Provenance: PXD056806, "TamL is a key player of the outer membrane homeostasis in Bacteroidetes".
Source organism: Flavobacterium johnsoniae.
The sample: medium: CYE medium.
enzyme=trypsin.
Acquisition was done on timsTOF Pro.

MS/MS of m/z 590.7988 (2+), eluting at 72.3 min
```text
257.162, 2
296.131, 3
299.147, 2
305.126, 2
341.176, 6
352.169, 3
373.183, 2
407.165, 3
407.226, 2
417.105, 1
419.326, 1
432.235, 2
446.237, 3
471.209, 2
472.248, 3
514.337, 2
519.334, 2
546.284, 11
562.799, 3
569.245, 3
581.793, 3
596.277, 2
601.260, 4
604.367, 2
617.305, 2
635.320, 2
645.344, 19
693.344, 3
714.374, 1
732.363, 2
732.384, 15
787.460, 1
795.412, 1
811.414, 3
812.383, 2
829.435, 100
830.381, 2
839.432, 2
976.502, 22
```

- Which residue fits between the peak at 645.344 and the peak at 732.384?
  The gap amounts to 87.040; the matching residue is serine (S) at residue mass 87.032.

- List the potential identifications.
  GFFPSVGGAWR, 99%

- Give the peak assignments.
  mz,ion
352.169,b3
432.235,y3
546.284,y5
581.793,precursor-18^2
617.305,b6-18
635.320,b6
645.344,y6
714.374,y7-18
732.384,y7
811.414,y8-18
829.435,y8
976.502,y9

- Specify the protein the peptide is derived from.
  SusC-like TonB-dependent receptor (Fjoh_3127, A5FF77), residues 605 to 615.

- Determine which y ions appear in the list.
  y3, y5, y6, y7, y8 and y9.